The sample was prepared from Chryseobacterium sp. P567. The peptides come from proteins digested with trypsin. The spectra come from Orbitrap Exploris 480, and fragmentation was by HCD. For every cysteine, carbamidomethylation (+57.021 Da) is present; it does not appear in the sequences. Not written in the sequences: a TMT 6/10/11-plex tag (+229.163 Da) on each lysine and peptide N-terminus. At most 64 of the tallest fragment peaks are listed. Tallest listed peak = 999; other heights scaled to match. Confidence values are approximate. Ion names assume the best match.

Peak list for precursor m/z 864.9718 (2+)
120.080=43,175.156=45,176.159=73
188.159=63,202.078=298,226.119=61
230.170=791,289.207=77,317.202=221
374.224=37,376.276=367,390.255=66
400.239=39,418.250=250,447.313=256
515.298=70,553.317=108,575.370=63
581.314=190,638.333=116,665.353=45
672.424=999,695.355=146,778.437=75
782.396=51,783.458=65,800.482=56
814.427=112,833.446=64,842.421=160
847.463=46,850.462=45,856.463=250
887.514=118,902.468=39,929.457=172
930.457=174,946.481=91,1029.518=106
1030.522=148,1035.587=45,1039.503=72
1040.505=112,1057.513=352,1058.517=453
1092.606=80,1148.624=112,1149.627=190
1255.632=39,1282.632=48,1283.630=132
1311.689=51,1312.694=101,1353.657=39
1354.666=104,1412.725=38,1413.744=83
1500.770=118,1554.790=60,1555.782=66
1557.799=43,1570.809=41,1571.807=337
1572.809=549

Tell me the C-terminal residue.
Lysine, symbol K.

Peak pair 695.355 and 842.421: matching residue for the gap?
Measured gap 147.066 versus residue mass 147.068: a match to phenylalanine (F).

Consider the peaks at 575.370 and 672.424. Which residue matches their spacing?
The match is proline (P): gap 97.054, residue mass 97.053.

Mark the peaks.
y1 (376.28) | y2 (447.31) | y3 (575.37) | y4 (672.42) | y5 (800.48) | y6 (887.51) | y9 (1148.62) | y10 (1311.69) | y11 (1412.73) | b1 (317.20) | b2 (418.25) | b3 (581.31) | b4 (638.33) | b5 (695.36) | b6 (842.42) | b7 (929.46) | b8 (1057.51) | b10 (1282.63) | b11 (1353.66) | y5-NH3 (783.46) | b2-H2O (400.24) | b8-H2O (1039.50) | a1 (289.21) | a2 (390.26) | a3 (553.32) | a6 (814.43) | a8 (1029.52) | prec-NH3++ (856.46) | int(QP) (226.12) | immonium F (120.08) | whole tag (230.17) | b7 M+1 (930.46) | b8 M+1 (1058.52)

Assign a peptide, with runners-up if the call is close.
STYGGFSQPQAK (99%)

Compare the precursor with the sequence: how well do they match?
Compared with the calculated m/z (864.9697), the error amounts to +2.4 ppm.

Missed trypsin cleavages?
No missed sites.

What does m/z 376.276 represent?
The peak at m/z 376.276 is the ion y1, which here means the last residue (K), charge 1+.

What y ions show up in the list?
y1, y2, y3, y4, y5, y6, y9, y10 and y11.